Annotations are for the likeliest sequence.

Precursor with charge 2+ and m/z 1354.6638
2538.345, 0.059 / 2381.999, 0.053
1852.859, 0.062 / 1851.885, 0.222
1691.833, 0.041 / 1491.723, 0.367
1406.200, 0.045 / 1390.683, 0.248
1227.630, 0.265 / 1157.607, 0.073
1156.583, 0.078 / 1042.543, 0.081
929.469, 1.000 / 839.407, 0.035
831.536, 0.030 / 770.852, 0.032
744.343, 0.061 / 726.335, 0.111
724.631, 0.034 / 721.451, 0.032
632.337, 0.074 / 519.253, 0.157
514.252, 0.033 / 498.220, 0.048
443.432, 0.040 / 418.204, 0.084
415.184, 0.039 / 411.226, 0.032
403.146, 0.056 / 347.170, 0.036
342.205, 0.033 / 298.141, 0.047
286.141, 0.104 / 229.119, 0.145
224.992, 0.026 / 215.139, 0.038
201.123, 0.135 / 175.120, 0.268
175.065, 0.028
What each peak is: 175.120: y1 +R | 347.170: y3 +GD | 418.204: y4 +A | 519.253: y5 +T | 632.337: y6 +L | 929.469: y9 +PAE | 1042.543: y10 +L | 1156.583: y11 +N | 1227.630: y12 +A | 1390.683: y13 +Y | 1491.723: y14 +T | 1691.833: y16 +SI | 1851.885: y17 +C(+57.02) | 229.119: b2 +DI | 342.205: b3 +I | 514.252: b5 +GD | 744.343: b7 +ET | 726.335: b7-H2O | 839.407: b8-H2O | 201.123: a2 | 215.139: int TI | 286.141: int IGD | 298.141: int PAE | 403.146: int GDET | 411.226: int LPAE | 415.184: int IGDE
Candidate: DIIGDETIC(+57.02)SITYANLPAELTAGDR
P(correct): 99%
Mods: carbamidomethylation on C9 | Molecular formula: C115H186N30O43S | Calculated mass: 2707.3011 Da | Source protein: Pyruvate kinase (pyk, A0AAE6M8U2) | Protein positions: 96-120 | Neutral mass: 2707.313 Da | Residues the ladder does not order: D1-I2, G4-D5, E6-T7, S10-I11, P17-E19, G23-D24

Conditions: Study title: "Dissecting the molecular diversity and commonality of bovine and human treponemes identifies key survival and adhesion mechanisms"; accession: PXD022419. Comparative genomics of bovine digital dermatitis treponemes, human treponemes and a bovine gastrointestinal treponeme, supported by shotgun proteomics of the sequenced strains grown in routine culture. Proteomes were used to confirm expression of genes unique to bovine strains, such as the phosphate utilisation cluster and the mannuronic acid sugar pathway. The sample: material: cell pellet. Digested with trypsin. Run on Q Exactive.